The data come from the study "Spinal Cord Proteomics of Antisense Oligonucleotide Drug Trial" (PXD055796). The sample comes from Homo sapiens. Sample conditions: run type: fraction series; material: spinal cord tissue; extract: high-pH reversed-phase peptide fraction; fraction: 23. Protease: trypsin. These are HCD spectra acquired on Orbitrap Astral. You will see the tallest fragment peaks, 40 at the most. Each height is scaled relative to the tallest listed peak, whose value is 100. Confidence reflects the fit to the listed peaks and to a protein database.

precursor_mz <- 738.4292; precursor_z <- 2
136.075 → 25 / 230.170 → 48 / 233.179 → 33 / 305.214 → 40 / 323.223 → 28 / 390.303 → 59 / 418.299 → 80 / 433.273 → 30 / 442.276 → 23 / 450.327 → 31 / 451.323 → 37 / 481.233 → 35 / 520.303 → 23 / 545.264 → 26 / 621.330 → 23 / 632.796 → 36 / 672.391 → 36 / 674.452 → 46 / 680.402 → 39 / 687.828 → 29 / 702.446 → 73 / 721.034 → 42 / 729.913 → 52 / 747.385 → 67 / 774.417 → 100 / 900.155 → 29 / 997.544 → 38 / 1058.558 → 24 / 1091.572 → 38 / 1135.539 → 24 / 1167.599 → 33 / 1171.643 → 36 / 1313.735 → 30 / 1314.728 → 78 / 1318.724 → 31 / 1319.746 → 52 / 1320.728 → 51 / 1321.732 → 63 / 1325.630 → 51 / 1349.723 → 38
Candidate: (tmtpro)-IGNLC(cam)YK(tmtpro) (35%); alternatively (tmtpro)-LGNIC(cam)YK(tmtpro) (35%)
What each peak is, taking the likeliest candidate: 136.075 -> Imm-Y, 305.214 -> cleaved tag, 390.303 -> a1, 418.299 -> b1, 451.323 -> y1, 674.452 -> a4, 702.446 -> b4, 729.913 -> precursor-NH3²⁺, 774.417 -> y3, 1058.558 -> y6